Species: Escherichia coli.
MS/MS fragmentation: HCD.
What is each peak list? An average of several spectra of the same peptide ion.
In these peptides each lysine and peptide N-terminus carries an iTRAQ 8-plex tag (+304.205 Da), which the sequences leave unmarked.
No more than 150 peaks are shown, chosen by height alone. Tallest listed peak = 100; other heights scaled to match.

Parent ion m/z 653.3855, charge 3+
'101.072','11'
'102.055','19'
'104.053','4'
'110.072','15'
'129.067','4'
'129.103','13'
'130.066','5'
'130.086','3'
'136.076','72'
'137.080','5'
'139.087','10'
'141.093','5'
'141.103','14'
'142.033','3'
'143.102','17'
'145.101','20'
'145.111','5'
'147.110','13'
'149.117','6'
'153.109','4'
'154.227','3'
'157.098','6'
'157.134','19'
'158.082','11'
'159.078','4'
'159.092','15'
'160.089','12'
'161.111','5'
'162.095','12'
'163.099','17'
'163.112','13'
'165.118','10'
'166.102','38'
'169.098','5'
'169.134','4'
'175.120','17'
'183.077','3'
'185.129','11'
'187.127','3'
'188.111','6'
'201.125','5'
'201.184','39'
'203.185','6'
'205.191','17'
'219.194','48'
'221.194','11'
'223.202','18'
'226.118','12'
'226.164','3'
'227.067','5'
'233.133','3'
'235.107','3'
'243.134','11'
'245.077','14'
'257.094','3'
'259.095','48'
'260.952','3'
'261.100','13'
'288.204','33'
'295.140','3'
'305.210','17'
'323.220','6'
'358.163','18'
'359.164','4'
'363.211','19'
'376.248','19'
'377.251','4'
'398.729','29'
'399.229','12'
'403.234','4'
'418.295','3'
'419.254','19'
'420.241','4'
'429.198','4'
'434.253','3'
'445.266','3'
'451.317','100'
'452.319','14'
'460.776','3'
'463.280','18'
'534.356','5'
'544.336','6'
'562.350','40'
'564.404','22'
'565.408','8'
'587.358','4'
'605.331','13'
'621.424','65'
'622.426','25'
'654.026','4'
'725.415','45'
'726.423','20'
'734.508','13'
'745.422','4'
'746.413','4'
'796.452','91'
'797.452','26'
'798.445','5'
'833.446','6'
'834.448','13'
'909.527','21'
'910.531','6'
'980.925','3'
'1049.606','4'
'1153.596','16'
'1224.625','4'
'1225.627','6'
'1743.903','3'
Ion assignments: 451.32 -> y1 | 796.45 -> b5 | 136.08 -> immonium Y | 621.42 -> y3 | 725.42 -> b4 | 562.35 -> b3 | 797.45 -> b5 isotope | 622.43 -> y3 isotope | 564.40 -> y2 | 909.53 -> b6 | 726.42 -> b4 isotope | 102.06 -> immonium E | 376.25 -> b1 | 463.28 -> b2 | 358.16 -> int. IED | 305.21 -> tag ion | 1153.60 -> b8 | 452.32 -> y1 isotope | 734.51 -> y4 | 565.41 -> y2 isotope | 544.34 -> b3-H2O | 1225.63 -> b9 isotope | 910.53 -> b6 isotope | 798.45 -> b5 2nd isotope | 137.08 -> immonium Y isotope | 534.36 -> a3 | 359.16 -> int. IED isotope | 1224.63 -> b9 | 429.20 -> int. AIED | 1049.61 -> y7 | 377.25 -> b1 isotope | 226.16 -> y1++ | 445.27 -> b2-H2O | 460.78 -> y6++
Top candidate: ASVYAIEDAIGIK, probability 99%
PTMs: only the fixed ones
Elemental formula: C75[13C]14H148N20[15N]2O26
Explained intensity: 47%
Bonds covered: 12 of 12
Source protein: Hydrogenase-1 large chain (hyaB, P0ACD8)
Protein's organism: Escherichia coli
Residues the ladder does not order: none